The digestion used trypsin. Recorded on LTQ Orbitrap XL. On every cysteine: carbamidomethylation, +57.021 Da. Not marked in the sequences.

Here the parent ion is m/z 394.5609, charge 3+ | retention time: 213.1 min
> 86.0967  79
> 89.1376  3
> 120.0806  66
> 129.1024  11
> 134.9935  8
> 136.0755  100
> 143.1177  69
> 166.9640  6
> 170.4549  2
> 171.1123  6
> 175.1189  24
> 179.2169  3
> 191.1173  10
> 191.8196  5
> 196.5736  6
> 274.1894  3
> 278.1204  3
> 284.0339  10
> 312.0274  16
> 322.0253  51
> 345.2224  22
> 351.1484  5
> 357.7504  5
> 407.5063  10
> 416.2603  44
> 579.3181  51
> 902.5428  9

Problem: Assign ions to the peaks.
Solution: 175.1189 [y1], 274.1894 [y2], 345.2224 [y3], 416.2603 [y4], 579.3181 [y5], 171.1123 [b2], 143.1177 [a2], 86.0967 [imm(L/I)], 120.0806 [imm(F)], 136.0755 [imm(Y)]

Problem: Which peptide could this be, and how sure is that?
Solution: GLFATLYAAVR
Conf.: secure, 99%
Competing matches: none close

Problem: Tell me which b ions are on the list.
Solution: b2.

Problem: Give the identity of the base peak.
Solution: For m/z 136.0755, the assignment is imm(Y): the immonium ion of tyrosine.

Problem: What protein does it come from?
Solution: HTH-type transcriptional regulator MetR (metR-I, Q88NZ0), residues 264 to 274.

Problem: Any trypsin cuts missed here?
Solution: No missed cleavages.